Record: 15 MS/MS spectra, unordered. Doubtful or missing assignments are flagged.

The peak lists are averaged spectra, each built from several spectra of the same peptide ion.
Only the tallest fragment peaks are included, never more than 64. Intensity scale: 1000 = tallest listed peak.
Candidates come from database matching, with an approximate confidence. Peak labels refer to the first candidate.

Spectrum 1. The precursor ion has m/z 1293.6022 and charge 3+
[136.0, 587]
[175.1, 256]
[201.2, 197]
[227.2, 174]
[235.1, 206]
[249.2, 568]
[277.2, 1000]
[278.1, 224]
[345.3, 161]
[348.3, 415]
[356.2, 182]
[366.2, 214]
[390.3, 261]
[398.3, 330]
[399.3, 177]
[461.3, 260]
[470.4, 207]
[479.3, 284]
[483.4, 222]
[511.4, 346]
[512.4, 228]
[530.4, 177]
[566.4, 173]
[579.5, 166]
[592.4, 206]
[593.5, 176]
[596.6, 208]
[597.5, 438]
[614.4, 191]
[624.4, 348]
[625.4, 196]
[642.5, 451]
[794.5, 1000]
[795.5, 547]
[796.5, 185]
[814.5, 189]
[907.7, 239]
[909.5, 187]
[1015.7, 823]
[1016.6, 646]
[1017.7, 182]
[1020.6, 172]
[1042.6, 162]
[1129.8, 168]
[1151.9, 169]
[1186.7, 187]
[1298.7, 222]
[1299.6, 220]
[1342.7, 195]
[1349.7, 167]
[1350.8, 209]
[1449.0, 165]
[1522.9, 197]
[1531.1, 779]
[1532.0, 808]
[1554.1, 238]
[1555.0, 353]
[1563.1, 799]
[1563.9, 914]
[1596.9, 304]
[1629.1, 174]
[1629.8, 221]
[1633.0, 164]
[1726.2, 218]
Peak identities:
136.0,imm. Y
175.1,y1
249.2,a2
277.2,b2
390.3,b3
398.3,y3-H2O
530.4,y4
614.4,y5-NH3
624.4,b5
794.5,y6
795.5,y6 isotope
909.5,y7
1020.6,y17++
1298.7,y10
1299.6,y10 isotope
1449.0,y26++
1563.1,y28++
1629.8,y13
Match: YLIYAMPMLQSAADLSAHTTATDDEM[Oxidation]LDYTNQLR
Conf.: probable
Cleavages seen: 12 of 33

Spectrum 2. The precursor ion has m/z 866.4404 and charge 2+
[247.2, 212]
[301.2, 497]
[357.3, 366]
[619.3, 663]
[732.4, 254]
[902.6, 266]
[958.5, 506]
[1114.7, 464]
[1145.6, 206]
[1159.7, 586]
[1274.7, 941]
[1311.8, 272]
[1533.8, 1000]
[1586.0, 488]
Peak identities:
902.6,a8
958.5,y8
1114.7,b10
1311.8,a12
1533.8,y13
1586.0,b14
Match: VVFLDAERPSPQMDK
Conf.: probable
Cleavages seen: 4 of 14

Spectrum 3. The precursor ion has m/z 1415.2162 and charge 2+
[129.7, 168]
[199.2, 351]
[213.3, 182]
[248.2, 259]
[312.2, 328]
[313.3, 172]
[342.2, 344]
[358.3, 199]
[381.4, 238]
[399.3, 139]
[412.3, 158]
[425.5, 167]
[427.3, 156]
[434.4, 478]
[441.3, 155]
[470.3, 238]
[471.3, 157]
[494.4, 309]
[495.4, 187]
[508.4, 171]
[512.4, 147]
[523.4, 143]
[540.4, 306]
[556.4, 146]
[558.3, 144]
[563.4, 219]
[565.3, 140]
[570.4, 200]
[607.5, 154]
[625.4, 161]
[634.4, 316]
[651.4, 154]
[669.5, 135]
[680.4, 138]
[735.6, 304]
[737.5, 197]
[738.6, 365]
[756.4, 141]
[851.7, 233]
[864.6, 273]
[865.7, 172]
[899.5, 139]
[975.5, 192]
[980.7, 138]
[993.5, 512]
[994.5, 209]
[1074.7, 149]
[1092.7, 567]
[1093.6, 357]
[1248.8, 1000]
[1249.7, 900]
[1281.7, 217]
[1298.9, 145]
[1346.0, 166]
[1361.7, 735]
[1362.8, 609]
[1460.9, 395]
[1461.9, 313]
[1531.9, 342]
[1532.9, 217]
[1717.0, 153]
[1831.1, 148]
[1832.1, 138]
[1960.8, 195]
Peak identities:
199.2,b2
248.2,y2
312.2,b3
425.5,b4
434.4,y4
512.4,a5
540.4,b5
563.4,y5
634.4,y6
651.4,b6-H2O
669.5,b6
735.6,y7
738.6,b7-H2O
756.4,b7
851.7,b8-H2O
864.6,y8
865.7,y8 isotope
975.5,y9-H2O
980.7,b9-H2O
993.5,y9
994.5,y9 isotope
1074.7,y10-H2O
1092.7,y10
1093.6,y10 isotope
1248.8,y12
1249.7,y12 isotope
1281.7,b12-NH3
1298.9,b12
1361.7,y13
1362.8,y13 isotope
1460.9,y14
1461.9,y14 isotope
1531.9,y15
1532.9,y15 isotope
1717.0,y17
1960.8,y19
Match: VVLLDESIEN[Deamidated]NAAVIGVVEETAEGETK
Conf.: probable
Also possible: VVLLDESIENN[Deamidated]AAVIGVVEETAEGETK [outside chance]
Positional isomers that this scan does not fully resolve.
Cleavages seen: 20 of 26

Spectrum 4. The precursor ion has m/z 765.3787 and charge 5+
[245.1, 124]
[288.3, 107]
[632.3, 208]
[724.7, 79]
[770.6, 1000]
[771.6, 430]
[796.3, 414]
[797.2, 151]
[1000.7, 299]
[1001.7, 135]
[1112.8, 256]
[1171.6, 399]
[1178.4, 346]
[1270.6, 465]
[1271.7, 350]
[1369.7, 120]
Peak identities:
770.6,y6
771.6,y6 isotope
796.3,y13++
1112.8,y9
1178.4,y20++
1270.6,b13
1271.7,b13 isotope
1369.7,b14
Match: VVDSTHPGFSAGDVVSGM[Oxidation]TGWEDYSLITKPEQLRK
Conf.: uncertain
Also possible: VVDSTHPGFSAGDVVSGMTGW[Oxidation]EDYSLITKPEQLRK [outside chance]
Positional isomers that this scan does not fully resolve.

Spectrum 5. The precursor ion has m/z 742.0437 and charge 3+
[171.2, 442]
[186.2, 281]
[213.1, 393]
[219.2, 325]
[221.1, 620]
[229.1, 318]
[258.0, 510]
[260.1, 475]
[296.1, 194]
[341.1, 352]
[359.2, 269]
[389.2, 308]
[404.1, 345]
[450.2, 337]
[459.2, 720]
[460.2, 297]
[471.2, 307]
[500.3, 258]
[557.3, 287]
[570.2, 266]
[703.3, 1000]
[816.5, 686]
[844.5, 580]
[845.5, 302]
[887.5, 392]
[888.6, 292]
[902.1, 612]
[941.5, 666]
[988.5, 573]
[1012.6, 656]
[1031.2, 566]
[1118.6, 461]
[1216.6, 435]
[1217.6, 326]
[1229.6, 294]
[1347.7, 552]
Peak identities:
186.2,y3-H2O++
221.1,b2
260.1,y2
389.2,y3
404.1,b4-H2O
450.2,y12+++
500.3,y4-H2O
703.3,y6
816.5,y7
887.5,y8
902.1,y16++
988.5,y9
1031.2,y19++
1216.6,y11
1217.6,y11 isotope
1347.7,y12
Match: YGNSVQEVMVETALGKEELK
Conf.: secure
Cleavages seen: 11 of 19

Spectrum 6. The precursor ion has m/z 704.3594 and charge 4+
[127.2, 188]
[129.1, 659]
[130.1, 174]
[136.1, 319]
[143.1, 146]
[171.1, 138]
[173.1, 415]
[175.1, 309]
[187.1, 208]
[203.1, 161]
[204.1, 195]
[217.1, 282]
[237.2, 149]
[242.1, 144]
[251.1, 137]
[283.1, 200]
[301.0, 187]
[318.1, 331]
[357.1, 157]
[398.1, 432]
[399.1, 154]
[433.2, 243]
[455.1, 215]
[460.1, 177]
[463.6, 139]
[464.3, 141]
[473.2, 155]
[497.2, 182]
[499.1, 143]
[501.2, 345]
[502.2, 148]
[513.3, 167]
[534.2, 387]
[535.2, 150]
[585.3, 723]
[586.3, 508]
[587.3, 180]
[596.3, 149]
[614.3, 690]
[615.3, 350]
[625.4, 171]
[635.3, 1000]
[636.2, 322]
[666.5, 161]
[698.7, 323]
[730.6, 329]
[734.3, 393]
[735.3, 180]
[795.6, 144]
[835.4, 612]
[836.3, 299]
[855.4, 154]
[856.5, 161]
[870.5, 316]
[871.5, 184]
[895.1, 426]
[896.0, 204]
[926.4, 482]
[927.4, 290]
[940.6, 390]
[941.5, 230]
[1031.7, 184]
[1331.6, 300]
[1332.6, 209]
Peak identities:
129.1,y1-H2O
136.1,imm. Y
187.1,y2-NH3
204.1,y2
217.1,y4++
237.2,a2
251.1,b4++
301.0,y3-NH3
318.1,y3
433.2,y4
464.3,b8++
473.2,a4
501.2,b4
502.2,b4 isotope
534.2,y5
535.2,y5 isotope
596.3,b5-H2O
614.3,b5
615.3,b5 isotope
635.3,y6
636.2,y6 isotope
666.5,y13++
730.6,y14++
734.3,y7
735.3,y7 isotope
835.4,y8
836.3,y8 isotope
895.1,y17++
1331.6,y13
1332.6,y13 isotope
Match: YTVHLPTN[Deamidated]VSEIKPGQDVTVTTDNGK
Conf.: uncertain
Also possible: YTVHLPTNVSEIKPGQ[Deamidated]DVTVTTDNGK [uncertain]
Positional isomers that this scan does not fully resolve.

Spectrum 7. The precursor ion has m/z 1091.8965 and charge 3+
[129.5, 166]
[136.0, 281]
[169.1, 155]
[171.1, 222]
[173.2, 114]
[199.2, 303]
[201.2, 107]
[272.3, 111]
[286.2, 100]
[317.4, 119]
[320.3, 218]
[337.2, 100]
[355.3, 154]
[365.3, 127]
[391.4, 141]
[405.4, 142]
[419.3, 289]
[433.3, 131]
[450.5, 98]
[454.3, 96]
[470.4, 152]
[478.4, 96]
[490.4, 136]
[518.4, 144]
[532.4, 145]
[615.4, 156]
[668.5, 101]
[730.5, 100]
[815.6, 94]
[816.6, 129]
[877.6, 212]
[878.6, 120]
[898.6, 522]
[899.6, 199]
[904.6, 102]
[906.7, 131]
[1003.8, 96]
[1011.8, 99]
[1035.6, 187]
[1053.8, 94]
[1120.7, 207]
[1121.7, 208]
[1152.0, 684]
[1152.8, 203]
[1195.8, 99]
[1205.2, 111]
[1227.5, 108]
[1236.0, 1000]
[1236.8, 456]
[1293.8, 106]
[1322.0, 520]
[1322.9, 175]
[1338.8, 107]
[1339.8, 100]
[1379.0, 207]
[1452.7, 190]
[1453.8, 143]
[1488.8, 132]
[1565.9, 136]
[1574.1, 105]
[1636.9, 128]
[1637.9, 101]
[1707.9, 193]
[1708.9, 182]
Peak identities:
136.0,imm. Y
171.1,a2
199.2,b2
272.3,y2
337.2,b4-H2O
355.3,b4
490.4,a5
518.4,b5
615.4,y5
898.6,y8
899.6,y8 isotope
904.6,y17++
1011.8,y19++
1035.6,y9
1121.7,b12-H2O
1152.0,y22++
1236.0,y24++
1293.8,y25++
1322.0,y26++
1338.8,y12
1339.8,y12 isotope
1379.0,y27++
1488.8,y29++
1565.9,b16
1636.9,b17
1707.9,b18
Match: VVVGYIGDPAPALTLVAAIN[Deamidated]SSEHPGESQQPR
Conf.: secure
Cleavages seen: 18 of 31

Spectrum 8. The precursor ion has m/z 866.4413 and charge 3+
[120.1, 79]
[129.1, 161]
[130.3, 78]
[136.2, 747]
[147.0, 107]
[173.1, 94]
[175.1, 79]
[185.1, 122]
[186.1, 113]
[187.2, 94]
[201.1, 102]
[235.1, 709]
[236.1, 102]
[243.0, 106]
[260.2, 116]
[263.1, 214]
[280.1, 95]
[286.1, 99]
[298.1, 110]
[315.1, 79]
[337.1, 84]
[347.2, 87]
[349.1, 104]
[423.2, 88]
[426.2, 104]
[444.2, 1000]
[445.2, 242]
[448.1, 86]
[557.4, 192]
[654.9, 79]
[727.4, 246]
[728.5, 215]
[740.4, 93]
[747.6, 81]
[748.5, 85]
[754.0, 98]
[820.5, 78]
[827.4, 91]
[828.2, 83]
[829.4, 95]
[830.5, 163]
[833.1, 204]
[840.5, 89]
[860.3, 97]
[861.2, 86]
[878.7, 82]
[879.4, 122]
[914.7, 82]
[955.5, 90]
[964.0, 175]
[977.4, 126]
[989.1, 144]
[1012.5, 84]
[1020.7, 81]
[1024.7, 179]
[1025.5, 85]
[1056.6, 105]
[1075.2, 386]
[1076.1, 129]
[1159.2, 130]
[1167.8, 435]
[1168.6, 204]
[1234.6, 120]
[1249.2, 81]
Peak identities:
129.1,y1-H2O
136.2,imm. Y
147.0,y1
235.1,a2
243.0,y2-NH3
260.2,y2
263.1,b2
347.2,y3
426.2,y4-H2O
444.2,y4
445.2,y4 isotope
557.4,y5
727.4,y7
830.5,y15++
840.5,y8
955.5,y9
989.1,y18++
1024.7,y19++
1056.6,y10
1075.2,y20++
1167.8,y22++
Match: VYGQ[Deamidated]TATTDHHSELTDIGIIPSLK
Conf.: secure
Cleavages seen: 14 of 23

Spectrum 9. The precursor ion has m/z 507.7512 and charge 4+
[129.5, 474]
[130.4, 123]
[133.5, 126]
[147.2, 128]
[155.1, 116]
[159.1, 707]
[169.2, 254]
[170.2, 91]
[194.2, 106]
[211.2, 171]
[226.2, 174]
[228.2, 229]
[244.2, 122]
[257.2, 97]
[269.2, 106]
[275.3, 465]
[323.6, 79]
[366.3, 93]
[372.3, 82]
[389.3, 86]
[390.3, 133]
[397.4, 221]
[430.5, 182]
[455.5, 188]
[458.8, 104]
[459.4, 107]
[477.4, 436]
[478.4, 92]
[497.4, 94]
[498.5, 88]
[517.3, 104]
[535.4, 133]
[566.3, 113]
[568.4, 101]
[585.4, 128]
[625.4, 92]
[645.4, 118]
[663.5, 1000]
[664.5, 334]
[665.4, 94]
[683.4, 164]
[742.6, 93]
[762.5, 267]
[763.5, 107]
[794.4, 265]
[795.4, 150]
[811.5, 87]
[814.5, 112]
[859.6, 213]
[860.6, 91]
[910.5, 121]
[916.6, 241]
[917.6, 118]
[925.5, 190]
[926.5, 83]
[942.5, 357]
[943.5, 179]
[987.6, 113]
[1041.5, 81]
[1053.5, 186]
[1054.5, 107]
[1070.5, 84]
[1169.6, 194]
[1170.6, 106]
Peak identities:
147.2,y1
159.1,imm. W
211.2,b2-NH3
228.2,b2
257.2,y2-H2O
275.3,y2
372.3,y3-H2O
390.3,y3
430.5,y7++
458.8,y8++
477.4,y4
478.4,y4 isotope
517.3,a4
585.4,b10++
645.4,y5-H2O
663.5,y5
664.5,y5 isotope
683.4,b12++
742.6,y13++
762.5,y6
763.5,y6 isotope
859.6,y7
860.6,y7 isotope
910.5,b7
916.6,y8
917.6,y8 isotope
987.6,y9
1041.5,b8
1169.6,b10
1170.6,b10 isotope
Match: VQWMHIDMAGPVWSDKK
Conf.: secure
Cleavages seen: 12 of 16

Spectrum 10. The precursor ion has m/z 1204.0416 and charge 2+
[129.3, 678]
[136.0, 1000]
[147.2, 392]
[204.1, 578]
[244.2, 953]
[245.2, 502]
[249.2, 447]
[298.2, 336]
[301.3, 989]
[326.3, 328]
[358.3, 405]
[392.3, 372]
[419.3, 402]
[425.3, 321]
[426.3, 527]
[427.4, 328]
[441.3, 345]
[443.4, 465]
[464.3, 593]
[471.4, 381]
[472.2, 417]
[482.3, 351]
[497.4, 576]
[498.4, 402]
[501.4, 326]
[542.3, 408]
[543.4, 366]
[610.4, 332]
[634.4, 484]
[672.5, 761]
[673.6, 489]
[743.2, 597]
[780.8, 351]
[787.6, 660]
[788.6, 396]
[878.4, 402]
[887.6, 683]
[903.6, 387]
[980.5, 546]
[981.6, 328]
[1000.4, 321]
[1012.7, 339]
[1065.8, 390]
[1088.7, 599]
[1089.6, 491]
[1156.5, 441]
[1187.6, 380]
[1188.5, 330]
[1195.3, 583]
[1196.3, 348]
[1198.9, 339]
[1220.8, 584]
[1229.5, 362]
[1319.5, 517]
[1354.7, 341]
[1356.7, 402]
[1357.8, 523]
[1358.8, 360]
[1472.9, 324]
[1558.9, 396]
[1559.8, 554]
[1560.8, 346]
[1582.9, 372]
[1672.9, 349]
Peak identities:
129.3,y1-H2O
147.2,y1
244.2,y2
249.2,a2
301.3,y3
392.3,b3
501.4,y5
634.4,b5
780.8,y14++
887.6,y16++
903.6,y9
1089.6,y10
1187.6,b10
1188.5,b10 isotope
1195.3,precursor-H2O++
1220.8,y11
1357.8,y12
1358.8,y12 isotope
1472.9,y13
1559.8,y14
1560.8,y14 isotope
1672.9,y15
Match: YLDELTLSDHMWDDGN[Deamidated]SLGPK
Conf.: secure
Cleavages seen: 13 of 20

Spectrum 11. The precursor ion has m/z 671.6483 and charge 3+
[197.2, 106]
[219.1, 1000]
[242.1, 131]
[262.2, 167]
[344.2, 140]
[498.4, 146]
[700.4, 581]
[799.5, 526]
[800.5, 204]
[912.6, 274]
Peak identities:
262.2,y2
498.4,y4
700.4,y6
799.5,y7
800.5,y7 isotope
912.6,y8
Match: YM[Oxidation]GAIDDSTMIVTTVHDK
Conf.: favoured
Also possible: YMGAIDDSTM[Oxidation]IVTTVHDK [outside chance]
Positional isomers that this scan does not fully resolve.

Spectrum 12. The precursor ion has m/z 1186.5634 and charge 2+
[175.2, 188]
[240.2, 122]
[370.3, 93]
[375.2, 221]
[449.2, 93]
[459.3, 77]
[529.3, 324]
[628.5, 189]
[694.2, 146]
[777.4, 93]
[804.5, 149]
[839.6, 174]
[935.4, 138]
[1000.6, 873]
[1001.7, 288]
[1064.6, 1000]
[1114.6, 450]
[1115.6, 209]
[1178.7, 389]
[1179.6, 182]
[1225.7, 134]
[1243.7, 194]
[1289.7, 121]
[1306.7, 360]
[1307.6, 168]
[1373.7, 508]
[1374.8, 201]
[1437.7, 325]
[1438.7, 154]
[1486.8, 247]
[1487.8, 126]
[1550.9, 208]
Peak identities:
175.2,y1
375.2,y3
694.2,b6
804.5,b7-H2O
839.6,y7
935.4,b8
1064.6,y9
1178.7,y10
1179.6,y10 isotope
1289.7,y11-NH3
1306.7,y11
1307.6,y11 isotope
1437.7,y12
1438.7,y12 isotope
1550.9,y13
Match: YVATMQQLMQNPQFVAM[Oxidation]AER
Conf.: probable
Cleavages seen: 9 of 19

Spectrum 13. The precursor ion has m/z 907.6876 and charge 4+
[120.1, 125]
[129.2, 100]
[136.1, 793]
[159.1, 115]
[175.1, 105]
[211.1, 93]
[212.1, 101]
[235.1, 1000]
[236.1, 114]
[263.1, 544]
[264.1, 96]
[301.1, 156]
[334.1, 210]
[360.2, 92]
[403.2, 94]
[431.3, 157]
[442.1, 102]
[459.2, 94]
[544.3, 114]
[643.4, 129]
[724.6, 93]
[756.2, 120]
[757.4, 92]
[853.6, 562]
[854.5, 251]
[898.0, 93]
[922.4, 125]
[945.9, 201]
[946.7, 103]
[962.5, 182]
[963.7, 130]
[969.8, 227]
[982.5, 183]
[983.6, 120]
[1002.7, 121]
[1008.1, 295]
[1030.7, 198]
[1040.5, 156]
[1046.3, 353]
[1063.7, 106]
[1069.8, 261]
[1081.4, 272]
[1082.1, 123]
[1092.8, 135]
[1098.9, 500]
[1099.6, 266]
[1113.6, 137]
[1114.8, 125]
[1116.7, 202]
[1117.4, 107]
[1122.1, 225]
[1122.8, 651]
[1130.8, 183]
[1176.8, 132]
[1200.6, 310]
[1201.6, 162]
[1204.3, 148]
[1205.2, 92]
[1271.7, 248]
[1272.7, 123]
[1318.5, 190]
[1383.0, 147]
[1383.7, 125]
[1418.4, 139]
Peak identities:
120.1,imm. F
136.1,imm. Y
159.1,imm. W
175.1,y1
235.1,a2
263.1,b2
334.1,b3
360.2,y3
403.2,b4-H2O
431.3,y4
544.3,y5
643.4,y6
853.6,y8
854.5,y8 isotope
945.9,b17++
962.5,y17++
982.5,y9
983.6,y9 isotope
1002.7,b18++
1046.3,y28+++
1098.9,y30+++
1113.6,y10
1122.8,y31+++
1200.6,y11
1201.6,y11 isotope
1271.7,y12
1272.7,y12 isotope
Match: VYASANDAAENNFVTHWLN[Deamidated]THASMEPIVIAANR
Conf.: uncertain
Also possible: VYASANDAAEN[Deamidated]NFVTHWLNTHASMEPIVIAANR [outside chance]; VYASANDAAENN[Deamidated]FVTHWLNTHASMEPIVIAANR [outside chance]; VYASAN[Deamidated]DAAENNFVTHWLNTHASMEPIVIAANR [outside chance]
Positional isomers that this scan does not fully resolve.

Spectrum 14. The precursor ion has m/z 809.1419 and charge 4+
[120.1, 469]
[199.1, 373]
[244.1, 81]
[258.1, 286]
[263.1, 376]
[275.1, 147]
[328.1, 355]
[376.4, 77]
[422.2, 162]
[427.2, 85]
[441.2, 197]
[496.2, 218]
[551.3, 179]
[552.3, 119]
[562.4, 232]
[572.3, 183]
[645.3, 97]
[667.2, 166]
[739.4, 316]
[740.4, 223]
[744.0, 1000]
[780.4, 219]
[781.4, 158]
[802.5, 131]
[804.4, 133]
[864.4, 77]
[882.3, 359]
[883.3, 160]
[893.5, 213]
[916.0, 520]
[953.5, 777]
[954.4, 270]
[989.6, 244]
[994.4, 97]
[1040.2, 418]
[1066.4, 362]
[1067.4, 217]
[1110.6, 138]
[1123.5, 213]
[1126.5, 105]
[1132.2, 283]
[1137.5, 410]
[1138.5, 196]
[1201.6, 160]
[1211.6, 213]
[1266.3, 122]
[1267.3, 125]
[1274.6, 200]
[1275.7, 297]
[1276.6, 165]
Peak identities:
120.1,imm. F
258.1,y2-NH3
263.1,b2
275.1,y2
422.2,y3
551.3,y4
572.3,b5-H2O
864.4,y7-H2O
882.3,y7
883.3,y7 isotope
916.0,y24+++ or y16-H2O++
953.5,y8
954.4,y8 isotope
989.6,y17++
1040.2,y18++
1066.4,y9
1067.4,y9 isotope
1123.5,y20-NH3++ or y20-H2O++
1132.2,y20++ or b20-H2O++
1137.5,y10
1138.5,y10 isotope
1266.3,y22++
1274.6,y11
1275.7,b23-H2O++
Match: YVPETLMHALTELENAFHALATDDEFQK
Conf.: secure
Cleavages seen: 12 of 27

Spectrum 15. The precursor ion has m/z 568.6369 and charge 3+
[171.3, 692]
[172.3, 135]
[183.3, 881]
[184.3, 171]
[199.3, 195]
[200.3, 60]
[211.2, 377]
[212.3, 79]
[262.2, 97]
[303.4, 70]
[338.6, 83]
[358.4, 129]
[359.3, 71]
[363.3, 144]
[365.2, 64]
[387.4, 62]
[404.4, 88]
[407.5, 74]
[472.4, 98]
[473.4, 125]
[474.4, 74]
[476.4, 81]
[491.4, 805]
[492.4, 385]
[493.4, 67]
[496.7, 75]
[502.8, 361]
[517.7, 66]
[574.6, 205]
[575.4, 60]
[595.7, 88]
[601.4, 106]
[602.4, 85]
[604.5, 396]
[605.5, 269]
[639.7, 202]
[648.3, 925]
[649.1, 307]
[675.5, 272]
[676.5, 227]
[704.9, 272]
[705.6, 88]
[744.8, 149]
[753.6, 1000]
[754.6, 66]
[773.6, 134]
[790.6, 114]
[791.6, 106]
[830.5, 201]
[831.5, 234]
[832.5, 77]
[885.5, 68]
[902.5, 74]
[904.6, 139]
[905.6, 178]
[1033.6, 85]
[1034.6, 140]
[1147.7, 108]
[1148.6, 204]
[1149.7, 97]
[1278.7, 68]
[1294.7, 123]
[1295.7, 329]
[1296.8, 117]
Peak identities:
171.3,a2
199.3,b2
303.4,y2
338.6,y6++
404.4,y3
473.4,y4-H2O
491.4,y4
502.8,y13+++
517.7,y9++
604.5,y5
648.3,y11++
675.5,y6
704.9,y12++
753.6,y13++
773.6,y7-NH3
790.6,y7
905.6,y8
1034.6,y9
1148.6,y10
1149.7,y10 isotope
1278.7,y11-NH3
1295.7,y11
1296.8,y11 isotope
Match: VVPIFNEN[Deamidated]DAISTRK
Conf.: favoured
Also possible: VVPIFN[Deamidated]ENDAISTRK [outside chance]
Positional isomers that this scan does not fully resolve.

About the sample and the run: The biological source of the sample is Zea mays. The fragments were produced by HCD. The fragment scans are low resolution (about ±0.5 m/z).